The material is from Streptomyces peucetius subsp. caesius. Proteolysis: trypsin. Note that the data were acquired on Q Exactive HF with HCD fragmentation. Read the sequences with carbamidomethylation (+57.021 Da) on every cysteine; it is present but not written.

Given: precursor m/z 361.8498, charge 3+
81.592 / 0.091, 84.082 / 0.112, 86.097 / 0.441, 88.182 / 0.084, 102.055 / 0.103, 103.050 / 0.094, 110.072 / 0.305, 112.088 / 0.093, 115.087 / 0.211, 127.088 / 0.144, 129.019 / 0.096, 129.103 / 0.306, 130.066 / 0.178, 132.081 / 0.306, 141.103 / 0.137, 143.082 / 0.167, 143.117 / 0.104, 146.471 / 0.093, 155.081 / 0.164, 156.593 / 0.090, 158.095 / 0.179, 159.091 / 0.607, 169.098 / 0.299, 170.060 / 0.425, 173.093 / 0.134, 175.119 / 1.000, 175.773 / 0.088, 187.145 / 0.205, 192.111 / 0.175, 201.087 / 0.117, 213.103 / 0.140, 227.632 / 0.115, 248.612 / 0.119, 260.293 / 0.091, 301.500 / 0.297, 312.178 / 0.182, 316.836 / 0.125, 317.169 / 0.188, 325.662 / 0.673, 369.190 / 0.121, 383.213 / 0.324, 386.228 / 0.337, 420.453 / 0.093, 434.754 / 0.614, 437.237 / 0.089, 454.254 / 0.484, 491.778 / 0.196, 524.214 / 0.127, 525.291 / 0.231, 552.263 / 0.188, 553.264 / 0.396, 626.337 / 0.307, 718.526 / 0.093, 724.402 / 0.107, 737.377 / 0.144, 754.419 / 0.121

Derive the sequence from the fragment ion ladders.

Precursor: m/z 361.8498; charge: 3+; neutral mass: 1082.528 Da.

The y ions, taken from the C-terminus, build up from water plus a proton (19.018):
y1 175.119: +156.101 = R
y2 312.178: +137.059 = H
y3 383.213: +71.035 = A
y4 454.254: +71.041 = A
y5 525.291: +71.037 = A
y6 626.337: +101.046 = T
Whole peptide (MH+) minus the last y ion: 457.20 = a gap (residues unknown)

Combined: <gap 457.20>TAAAHR. These steps give only the mass of each gap.

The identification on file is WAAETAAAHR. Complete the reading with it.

457.20 Da is WAAE, whose residues add up to 457.196.
Total: 1082.526 Da calculated, 1082.528 Da from the precursor.

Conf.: 0.99
Ions assigned: 102.055 [immonium E] | 110.072 [immonium H] | 112.088 [immonium R-NH3] | 156.593 [y2++] | 158.095 [y1-NH3] | 159.091 [immonium W] | 175.119 [y1] | 192.111 [y3++] | 227.632 [y4++] | 312.178 [y2] | 369.190 [y7-H2O++] | 383.213 [y3] | 454.254 [y4] | 525.291 [y5] | 626.337 [y6] | 737.377 [y7-H2O]